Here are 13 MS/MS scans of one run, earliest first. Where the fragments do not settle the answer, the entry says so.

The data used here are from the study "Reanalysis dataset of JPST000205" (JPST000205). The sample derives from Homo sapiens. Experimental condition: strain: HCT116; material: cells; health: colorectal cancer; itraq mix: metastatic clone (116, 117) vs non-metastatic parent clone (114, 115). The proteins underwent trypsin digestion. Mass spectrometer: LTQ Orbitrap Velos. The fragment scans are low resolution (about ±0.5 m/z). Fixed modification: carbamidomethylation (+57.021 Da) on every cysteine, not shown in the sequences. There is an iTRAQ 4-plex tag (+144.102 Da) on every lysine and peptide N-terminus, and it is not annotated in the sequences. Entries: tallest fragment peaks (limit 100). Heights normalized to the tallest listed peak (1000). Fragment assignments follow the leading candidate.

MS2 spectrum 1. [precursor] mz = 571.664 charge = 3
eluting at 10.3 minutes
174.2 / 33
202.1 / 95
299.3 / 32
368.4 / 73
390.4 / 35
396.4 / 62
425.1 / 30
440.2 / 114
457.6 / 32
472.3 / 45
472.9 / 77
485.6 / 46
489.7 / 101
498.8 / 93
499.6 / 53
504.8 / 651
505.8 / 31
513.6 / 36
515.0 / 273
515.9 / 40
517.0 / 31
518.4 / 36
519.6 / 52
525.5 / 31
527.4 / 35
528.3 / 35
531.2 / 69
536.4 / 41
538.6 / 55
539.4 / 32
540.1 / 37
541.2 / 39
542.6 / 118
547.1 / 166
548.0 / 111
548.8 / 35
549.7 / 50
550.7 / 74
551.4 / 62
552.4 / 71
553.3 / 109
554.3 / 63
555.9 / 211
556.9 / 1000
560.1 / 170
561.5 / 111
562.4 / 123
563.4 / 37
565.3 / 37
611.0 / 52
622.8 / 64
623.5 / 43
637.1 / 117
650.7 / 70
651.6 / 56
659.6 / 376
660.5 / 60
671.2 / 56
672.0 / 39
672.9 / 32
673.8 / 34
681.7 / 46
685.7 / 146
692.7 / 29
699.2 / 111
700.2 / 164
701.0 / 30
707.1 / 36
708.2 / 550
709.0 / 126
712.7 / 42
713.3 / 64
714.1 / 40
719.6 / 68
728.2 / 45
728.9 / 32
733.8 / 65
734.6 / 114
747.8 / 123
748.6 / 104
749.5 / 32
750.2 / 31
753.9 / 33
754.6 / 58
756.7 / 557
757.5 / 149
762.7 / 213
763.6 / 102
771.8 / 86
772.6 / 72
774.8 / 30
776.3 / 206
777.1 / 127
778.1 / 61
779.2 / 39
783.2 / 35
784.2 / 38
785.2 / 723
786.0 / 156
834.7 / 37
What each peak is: -
Plausible peptides: not identified

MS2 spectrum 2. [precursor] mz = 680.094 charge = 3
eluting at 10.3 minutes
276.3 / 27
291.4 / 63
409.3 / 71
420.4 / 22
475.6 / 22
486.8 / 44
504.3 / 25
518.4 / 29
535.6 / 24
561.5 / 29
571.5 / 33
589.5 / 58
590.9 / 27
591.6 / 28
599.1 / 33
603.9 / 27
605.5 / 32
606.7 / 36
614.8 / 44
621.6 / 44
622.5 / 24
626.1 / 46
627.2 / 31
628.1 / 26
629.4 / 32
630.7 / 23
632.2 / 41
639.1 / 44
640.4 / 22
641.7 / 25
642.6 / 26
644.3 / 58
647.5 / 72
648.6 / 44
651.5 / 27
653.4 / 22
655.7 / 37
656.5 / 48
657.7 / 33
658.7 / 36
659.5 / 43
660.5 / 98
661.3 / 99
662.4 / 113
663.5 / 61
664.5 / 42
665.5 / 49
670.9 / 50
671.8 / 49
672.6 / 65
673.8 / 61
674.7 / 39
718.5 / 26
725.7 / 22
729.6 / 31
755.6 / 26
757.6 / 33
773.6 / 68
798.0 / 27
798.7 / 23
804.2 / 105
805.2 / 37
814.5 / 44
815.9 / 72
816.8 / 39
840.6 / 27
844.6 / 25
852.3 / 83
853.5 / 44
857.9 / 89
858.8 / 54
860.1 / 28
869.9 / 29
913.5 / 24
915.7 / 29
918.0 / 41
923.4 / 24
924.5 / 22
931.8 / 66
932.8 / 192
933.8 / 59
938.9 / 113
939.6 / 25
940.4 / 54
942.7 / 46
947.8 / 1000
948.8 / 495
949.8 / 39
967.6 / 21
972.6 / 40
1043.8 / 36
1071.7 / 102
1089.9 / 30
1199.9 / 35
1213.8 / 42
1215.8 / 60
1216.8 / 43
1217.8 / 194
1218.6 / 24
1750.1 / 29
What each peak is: -
Plausible peptides: no peptide assigned

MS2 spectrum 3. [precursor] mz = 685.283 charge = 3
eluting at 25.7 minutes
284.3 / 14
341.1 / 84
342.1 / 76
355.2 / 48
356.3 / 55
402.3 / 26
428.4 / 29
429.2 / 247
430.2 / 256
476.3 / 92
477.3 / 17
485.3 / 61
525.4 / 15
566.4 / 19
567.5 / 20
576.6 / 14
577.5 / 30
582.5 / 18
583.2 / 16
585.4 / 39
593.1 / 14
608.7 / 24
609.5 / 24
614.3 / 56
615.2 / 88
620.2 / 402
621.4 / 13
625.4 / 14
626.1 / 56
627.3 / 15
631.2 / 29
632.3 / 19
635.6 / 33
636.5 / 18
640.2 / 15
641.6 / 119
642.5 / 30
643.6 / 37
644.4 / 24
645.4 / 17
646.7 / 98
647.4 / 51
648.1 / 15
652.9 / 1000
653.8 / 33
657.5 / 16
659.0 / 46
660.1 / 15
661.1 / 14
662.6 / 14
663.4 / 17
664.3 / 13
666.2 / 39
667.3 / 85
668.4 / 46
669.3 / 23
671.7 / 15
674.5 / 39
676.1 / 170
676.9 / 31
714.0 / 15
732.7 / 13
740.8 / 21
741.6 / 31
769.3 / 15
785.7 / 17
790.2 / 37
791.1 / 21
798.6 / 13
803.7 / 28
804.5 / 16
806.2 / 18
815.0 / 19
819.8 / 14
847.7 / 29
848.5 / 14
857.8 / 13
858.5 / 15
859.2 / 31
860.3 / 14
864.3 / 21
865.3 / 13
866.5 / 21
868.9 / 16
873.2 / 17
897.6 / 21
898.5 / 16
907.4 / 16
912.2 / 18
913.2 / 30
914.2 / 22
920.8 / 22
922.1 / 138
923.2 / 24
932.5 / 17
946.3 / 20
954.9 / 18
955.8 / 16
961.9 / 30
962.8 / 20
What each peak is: -
Plausible peptides: unassigned

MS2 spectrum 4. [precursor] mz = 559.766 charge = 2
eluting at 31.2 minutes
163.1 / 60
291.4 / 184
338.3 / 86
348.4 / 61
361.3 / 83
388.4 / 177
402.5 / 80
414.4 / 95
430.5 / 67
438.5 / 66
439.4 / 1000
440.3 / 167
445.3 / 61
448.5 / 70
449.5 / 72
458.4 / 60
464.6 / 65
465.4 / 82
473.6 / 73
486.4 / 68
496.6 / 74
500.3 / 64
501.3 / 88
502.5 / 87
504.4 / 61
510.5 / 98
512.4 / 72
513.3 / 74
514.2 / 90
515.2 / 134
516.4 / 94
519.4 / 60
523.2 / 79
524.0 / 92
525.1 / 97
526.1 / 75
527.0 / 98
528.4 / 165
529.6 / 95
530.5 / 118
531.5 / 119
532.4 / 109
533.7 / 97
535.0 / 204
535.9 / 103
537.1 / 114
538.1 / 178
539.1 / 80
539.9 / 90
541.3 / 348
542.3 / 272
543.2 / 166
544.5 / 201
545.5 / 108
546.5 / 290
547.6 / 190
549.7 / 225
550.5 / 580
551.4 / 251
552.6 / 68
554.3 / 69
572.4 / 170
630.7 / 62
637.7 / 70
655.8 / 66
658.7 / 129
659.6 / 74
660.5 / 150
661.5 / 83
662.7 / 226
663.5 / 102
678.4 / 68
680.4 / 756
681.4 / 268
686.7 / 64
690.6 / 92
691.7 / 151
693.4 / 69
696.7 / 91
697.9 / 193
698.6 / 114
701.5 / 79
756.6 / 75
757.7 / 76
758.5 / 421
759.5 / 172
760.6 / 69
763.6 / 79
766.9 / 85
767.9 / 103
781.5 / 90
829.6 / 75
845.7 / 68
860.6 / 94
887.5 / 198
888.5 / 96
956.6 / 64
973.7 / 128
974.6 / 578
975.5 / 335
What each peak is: 338.3 y2 +YR, 439.4 y3 +T, 554.3 y4 +D, 701.5 y5 +F, 758.5 y6 +G, 887.5 y7 +E, 361.3 b2 +SE, 680.4 b5 +GFD, 781.5 b6 +T, 763.6 b6-H2O, 550.5 parent-H2O++, 440.3 y3 M+1, 681.4 b5 M+1, 759.5 y6 M+1, 888.5 y7 M+1
Plausible peptides:
  SEGFDTYR, 75%
  another sequence or form, 25%

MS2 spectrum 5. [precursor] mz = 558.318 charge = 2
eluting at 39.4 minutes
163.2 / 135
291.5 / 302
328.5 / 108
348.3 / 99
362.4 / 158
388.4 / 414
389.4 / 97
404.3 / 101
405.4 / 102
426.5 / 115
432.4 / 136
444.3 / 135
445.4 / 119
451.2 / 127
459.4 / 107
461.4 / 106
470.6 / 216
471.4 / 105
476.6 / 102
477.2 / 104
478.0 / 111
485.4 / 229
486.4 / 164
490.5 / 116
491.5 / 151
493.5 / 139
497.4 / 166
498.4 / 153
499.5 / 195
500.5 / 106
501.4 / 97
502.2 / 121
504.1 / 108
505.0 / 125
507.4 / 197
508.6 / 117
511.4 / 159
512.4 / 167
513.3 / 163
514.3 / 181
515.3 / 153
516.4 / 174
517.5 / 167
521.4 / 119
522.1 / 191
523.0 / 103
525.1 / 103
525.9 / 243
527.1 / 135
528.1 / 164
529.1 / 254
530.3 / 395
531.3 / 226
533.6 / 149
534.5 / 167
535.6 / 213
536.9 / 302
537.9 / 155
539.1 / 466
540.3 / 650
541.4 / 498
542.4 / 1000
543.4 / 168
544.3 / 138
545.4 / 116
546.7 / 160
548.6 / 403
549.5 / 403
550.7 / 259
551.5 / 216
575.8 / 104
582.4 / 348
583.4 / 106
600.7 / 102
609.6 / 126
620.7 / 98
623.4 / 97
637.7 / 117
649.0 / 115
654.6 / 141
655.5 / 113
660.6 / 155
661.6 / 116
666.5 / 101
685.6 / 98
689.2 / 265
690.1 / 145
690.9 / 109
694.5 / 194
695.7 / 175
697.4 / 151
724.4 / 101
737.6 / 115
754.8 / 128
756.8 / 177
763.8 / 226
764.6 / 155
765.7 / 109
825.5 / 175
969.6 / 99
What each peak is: -
Plausible peptides: unknown

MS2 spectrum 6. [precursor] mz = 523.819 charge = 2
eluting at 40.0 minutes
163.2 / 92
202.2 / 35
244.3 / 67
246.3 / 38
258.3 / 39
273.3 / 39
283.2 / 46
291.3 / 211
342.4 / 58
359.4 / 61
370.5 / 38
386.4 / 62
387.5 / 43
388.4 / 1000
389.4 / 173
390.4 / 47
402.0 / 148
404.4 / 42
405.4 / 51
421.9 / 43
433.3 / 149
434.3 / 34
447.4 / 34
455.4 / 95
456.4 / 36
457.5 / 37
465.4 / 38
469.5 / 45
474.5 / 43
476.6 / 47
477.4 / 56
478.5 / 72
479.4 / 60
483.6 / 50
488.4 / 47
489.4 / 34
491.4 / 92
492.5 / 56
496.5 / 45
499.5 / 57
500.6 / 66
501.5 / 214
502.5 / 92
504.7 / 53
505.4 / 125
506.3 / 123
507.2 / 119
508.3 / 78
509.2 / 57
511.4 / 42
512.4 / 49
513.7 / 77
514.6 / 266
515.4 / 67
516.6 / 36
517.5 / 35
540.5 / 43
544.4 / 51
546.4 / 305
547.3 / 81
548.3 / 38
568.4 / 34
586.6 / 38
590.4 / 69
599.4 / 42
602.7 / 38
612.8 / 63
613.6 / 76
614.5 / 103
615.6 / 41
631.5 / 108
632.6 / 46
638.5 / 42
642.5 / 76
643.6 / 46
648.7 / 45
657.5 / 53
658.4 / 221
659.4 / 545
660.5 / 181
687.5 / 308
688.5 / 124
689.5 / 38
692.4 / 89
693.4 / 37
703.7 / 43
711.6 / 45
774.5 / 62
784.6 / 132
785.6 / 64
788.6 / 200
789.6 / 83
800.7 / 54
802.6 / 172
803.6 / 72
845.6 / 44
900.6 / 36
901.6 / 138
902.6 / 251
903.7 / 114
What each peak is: 291.3 y1 +K, 388.4 y2 +P, 501.5 y3 +L, 614.5 y4 +L, 774.5 y5 +C, 845.6 y6 +A, 202.2 b1 +G, 433.3 b3 +AC, 546.4 b4 +L, 659.4 b5 +L, 405.4 a3, 631.5 a5, 389.4 y2 M+1, 434.3 b3 M+1, 502.5 y3 M+1, 547.3 b4 M+1, 615.6 y4 M+1, 660.5 b5 M+1
Plausible peptides:
  GACLLPK, 85%
  another sequence or form, 15%

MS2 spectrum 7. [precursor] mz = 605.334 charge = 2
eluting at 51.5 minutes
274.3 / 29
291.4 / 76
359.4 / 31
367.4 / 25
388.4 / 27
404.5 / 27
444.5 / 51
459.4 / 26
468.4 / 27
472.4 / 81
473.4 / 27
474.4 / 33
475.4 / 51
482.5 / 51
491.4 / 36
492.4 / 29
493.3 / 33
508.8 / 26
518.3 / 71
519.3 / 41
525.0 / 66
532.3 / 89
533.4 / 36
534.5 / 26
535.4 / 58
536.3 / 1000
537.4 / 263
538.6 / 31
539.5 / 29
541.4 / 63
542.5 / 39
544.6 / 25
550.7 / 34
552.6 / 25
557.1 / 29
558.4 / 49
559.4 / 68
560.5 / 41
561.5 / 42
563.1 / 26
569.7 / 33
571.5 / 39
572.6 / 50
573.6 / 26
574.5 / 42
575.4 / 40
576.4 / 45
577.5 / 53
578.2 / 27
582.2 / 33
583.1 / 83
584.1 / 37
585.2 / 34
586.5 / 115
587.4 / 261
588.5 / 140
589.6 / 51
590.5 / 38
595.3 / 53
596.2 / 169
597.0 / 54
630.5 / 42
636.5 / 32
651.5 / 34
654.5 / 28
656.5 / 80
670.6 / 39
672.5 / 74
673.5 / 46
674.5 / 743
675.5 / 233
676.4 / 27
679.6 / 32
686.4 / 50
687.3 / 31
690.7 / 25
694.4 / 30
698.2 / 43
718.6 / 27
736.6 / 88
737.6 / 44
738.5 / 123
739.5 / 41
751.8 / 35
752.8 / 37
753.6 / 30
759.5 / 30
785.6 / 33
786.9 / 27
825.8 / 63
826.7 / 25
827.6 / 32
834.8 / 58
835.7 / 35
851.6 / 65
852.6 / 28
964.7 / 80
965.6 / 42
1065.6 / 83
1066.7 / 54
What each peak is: 536.3 y4, 738.5 y6 +SD, 851.6 y7 +L, 964.7 y8 +L, 359.4 b2 +TL, 472.4 b3 +L, 559.4 b4 +S, 674.5 b5 +D, 518.3 y4-H2O, 656.5 b5-H2O, 444.5 a3, 473.4 b3 M+1, 537.4 y4 M+1, 675.5 b5 M+1, 739.5 y6 M+1, 852.6 y7 M+1, 965.6 y8 M+1
Plausible peptides:
  TLLSDPTYR, 50%
  another sequence or form, 50%

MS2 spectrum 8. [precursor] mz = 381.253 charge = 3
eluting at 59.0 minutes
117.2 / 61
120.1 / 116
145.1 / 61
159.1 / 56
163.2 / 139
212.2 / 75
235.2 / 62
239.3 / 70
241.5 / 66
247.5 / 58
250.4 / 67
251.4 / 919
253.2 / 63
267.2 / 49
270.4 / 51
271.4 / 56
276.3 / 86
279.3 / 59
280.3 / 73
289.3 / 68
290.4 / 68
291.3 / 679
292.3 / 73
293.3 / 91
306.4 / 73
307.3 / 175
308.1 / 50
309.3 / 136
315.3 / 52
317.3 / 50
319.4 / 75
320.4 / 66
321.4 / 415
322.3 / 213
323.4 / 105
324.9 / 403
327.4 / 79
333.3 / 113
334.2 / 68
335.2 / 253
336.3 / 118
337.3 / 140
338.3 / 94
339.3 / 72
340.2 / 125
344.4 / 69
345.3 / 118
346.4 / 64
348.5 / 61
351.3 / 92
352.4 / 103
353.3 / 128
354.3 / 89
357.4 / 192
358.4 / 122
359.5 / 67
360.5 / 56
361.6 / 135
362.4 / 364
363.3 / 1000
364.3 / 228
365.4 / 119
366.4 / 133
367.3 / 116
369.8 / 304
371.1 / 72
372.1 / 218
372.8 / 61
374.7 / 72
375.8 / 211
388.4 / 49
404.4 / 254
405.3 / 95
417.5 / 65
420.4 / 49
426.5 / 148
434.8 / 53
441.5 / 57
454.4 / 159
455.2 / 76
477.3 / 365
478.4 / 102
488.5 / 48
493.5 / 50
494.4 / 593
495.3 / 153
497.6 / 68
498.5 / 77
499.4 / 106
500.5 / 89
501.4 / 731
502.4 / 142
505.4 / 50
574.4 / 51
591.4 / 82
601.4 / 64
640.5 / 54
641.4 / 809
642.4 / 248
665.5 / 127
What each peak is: -
Plausible peptides: no reliable match

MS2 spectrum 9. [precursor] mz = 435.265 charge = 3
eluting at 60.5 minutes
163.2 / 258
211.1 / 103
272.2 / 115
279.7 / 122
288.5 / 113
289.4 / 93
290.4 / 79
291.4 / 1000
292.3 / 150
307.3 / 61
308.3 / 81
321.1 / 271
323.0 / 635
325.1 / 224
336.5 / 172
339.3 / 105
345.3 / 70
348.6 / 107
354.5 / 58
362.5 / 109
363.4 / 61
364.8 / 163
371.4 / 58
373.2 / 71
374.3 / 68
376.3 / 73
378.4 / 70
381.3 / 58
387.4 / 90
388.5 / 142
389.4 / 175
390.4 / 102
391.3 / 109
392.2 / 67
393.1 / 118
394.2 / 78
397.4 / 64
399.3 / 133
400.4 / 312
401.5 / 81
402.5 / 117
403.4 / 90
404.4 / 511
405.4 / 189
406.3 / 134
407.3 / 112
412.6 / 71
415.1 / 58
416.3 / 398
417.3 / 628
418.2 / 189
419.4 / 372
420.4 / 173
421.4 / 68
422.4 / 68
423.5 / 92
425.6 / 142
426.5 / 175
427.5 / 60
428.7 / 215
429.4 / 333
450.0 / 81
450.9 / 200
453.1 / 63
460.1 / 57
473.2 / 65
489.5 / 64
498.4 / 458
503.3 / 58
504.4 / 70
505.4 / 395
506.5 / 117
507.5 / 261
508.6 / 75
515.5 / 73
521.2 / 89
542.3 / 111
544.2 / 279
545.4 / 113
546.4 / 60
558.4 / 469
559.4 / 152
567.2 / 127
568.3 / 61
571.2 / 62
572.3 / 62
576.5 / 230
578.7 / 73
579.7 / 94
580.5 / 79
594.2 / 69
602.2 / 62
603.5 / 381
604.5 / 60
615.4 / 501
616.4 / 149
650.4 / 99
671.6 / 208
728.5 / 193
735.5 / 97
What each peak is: -
Plausible peptides: no peptide assigned

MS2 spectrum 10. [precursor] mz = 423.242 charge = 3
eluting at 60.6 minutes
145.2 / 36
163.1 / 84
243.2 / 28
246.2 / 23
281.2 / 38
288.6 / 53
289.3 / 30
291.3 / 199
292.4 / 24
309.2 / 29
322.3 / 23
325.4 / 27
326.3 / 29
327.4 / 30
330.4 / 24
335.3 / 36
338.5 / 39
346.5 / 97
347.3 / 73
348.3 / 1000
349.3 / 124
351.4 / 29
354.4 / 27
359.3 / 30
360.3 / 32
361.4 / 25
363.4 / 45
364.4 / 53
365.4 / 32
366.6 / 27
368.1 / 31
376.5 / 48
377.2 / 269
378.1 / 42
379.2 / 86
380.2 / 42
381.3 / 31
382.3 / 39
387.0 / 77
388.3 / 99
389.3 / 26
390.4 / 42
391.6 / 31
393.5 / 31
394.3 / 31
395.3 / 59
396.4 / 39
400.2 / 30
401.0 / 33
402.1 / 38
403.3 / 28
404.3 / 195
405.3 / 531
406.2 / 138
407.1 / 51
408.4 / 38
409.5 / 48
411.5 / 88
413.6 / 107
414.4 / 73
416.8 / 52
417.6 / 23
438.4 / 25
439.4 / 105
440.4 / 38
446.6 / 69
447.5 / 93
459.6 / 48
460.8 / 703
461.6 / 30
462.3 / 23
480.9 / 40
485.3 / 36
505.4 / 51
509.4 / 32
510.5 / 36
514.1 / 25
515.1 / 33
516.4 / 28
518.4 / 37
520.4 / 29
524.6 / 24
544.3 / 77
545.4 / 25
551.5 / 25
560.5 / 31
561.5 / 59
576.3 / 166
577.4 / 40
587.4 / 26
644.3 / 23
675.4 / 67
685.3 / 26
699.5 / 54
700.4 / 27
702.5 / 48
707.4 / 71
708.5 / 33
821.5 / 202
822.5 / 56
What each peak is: 291.3 y1 +K, 348.3 y2 +G, 447.5 y3 +V, 561.5 y4 +N, 505.4 b3 +VNF, 576.3 b4 +A, 707.4 b5 +M, 821.5 b6 +N, 411.5 b6++, 460.8 b7++ +V, 577.4 b4 M+1, 708.5 b5 M+1, 822.5 b6 M+1
Plausible peptides:
  VNFAMNVGK, 80%
  another sequence or form, 20%

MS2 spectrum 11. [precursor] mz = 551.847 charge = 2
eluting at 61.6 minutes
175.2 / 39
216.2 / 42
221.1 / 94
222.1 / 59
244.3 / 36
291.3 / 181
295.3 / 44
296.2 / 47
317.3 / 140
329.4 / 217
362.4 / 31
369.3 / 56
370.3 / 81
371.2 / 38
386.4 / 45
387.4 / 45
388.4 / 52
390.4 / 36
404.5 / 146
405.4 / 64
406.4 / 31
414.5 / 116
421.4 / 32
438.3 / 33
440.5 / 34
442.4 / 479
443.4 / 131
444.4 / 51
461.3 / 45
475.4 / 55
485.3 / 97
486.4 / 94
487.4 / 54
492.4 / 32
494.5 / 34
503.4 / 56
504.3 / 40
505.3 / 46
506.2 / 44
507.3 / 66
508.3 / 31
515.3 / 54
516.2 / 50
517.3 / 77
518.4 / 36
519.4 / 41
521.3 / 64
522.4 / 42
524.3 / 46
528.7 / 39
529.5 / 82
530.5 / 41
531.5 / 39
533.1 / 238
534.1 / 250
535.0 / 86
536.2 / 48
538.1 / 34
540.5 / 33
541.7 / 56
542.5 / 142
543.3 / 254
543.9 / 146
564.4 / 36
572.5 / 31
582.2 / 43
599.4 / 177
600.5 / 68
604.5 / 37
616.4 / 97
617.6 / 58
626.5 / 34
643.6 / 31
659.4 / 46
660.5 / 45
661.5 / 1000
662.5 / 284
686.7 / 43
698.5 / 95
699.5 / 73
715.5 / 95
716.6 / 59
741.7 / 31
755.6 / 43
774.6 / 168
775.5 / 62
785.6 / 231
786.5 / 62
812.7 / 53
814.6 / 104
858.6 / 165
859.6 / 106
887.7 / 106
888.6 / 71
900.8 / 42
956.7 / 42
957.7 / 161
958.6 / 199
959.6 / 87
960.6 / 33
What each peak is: 291.3 y1 +K, 404.5 y2 +I, 564.4 y3 +C, 661.5 y4 +P, 774.6 y5 +L, 887.7 y6 +I, 216.2 b1 +A, 329.4 b2 +I, 442.4 b3 +L, 414.5 a3, 443.4 b3 M+1, 662.5 y4 M+1, 775.5 y5 M+1, 888.6 y6 M+1
Plausible peptides:
  AILPCIK, 50%
  AIIPCIK, 25%
  another sequence or form, 25%
I/L variants: identical fragment masses.

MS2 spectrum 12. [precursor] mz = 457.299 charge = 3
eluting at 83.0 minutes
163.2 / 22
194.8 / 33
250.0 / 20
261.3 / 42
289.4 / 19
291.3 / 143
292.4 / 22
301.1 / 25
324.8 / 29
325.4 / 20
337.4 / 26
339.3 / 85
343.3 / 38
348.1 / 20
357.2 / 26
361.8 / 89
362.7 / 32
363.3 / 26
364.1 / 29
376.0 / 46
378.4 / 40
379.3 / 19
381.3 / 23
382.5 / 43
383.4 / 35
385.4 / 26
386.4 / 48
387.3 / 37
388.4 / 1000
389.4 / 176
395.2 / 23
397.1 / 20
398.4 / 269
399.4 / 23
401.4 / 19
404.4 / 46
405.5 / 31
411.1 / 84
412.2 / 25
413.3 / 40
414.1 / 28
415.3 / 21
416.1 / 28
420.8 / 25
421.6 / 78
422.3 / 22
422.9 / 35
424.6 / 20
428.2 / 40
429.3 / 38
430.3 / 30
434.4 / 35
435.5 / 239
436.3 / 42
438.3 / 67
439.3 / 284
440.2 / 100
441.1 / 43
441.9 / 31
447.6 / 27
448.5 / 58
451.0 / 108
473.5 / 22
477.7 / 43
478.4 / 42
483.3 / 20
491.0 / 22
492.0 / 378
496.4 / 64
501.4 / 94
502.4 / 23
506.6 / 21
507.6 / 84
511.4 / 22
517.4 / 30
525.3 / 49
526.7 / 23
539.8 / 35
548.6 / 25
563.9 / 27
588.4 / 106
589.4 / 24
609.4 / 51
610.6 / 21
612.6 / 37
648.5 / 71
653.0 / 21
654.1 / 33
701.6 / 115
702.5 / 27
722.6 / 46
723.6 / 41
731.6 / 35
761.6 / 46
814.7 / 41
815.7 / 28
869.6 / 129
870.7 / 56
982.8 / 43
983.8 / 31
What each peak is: 291.3 y1 +K, 388.4 y2 +P, 501.4 y3 +L, 648.5 y4 +F, 761.6 y5 +L, 496.4 b3 +THI, 609.4 b4 +L, 722.6 b5 +L, 361.8 b5++, 869.6 b6 +F, 435.5 b6++, 492.0 b7++ +L, 478.4 b3-H2O, 389.4 y2 M+1, 502.4 y3 M+1, 610.6 b4 M+1, 870.7 b6 M+1
Plausible peptides:
  THILLFLPK, 85%
  another sequence or form, 15%

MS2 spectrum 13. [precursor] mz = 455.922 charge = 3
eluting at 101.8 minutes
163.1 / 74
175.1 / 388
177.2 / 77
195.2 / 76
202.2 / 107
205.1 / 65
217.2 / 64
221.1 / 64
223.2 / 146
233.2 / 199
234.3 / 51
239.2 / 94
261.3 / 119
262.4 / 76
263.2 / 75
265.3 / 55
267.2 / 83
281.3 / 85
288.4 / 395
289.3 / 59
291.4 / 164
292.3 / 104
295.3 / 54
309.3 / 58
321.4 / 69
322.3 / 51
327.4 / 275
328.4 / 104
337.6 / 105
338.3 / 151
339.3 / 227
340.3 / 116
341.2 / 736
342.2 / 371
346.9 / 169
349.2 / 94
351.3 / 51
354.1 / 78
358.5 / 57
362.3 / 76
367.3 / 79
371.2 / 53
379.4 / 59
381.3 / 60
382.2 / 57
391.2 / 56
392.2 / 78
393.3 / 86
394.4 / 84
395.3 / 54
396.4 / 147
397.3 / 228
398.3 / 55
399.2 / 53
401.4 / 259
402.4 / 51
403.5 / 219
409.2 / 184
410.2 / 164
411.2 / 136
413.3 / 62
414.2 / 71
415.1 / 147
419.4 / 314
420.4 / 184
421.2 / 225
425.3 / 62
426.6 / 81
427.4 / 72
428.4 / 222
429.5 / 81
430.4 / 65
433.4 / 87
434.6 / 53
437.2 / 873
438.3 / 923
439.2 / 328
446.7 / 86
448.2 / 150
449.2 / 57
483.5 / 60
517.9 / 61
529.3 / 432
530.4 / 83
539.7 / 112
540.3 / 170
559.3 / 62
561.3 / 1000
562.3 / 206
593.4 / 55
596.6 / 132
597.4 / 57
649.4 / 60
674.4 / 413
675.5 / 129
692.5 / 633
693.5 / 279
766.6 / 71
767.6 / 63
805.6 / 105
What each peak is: 175.1 y1 +R, 288.4 y2 +I, 401.4 y3 +L, 339.3 y5++ +LY, 805.6 y6 +Q, 403.5 y6++, 561.3 b4, 596.6 b9++, 402.4 y3 M+1, 562.3 b4 M+1
Plausible peptides:
  SDVDQLYLIR, 30%
  another sequence or form, 70%